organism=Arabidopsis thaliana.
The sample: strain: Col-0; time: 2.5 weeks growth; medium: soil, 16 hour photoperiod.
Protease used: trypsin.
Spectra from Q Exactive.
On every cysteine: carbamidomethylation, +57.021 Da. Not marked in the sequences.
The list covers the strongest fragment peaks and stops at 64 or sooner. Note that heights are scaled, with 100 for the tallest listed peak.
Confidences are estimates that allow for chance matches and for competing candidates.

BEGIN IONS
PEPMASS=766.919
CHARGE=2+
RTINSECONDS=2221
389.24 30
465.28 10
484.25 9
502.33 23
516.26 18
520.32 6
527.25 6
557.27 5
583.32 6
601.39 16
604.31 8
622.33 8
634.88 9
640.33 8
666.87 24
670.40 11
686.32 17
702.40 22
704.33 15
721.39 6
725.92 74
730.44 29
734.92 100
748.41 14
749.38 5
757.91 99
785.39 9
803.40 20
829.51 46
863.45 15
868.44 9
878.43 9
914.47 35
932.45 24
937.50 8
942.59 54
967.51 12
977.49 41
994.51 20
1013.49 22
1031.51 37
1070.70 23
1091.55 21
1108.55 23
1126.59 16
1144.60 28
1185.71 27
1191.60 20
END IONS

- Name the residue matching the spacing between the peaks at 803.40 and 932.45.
  The observed gap, 129.05, agrees with the residue mass of glutamate (E), 129.04.

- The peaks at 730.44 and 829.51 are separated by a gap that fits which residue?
  Gap 99.07: valine (V), residue mass 99.07.

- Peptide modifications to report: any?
  Yes: oxidation on M3.

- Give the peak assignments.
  {"389.24": "y3 +LEK", "502.33": "y4 +L", "601.39": "y5 +V", "730.44": "y6 +E", "829.51": "y7 +V", "942.59": "y8 +L", "1070.70": "y9 +K", "1185.71": "y10 +D", "666.87": "y11^2+ +M(+15.99)", "702.40": "y12^2+ +A", "704.33": "b6", "803.40": "b7 +V", "932.45": "b8 +E", "1031.51": "b9 +V", "516.26": "b9^2+", "1144.60": "b10 +L", "634.88": "y11-64^2+", "670.40": "y12-64^2+", "527.25": "b5-64", "640.33": "b6-64", "686.32": "b6-18", "785.39": "b7-18", "967.51": "b9-64", "1013.49": "b9-18", "1126.59": "b10-18", "734.92": "p-64^2+", "757.91": "p-18^2+"}

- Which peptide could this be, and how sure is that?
  EAM(+15.99)DKLVEVLLEK
Reliability: 0.99

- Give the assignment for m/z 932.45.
  The signal at m/z 932.45 is annotated b8: the first 8 residues (EAMDKLVE), charge 1+.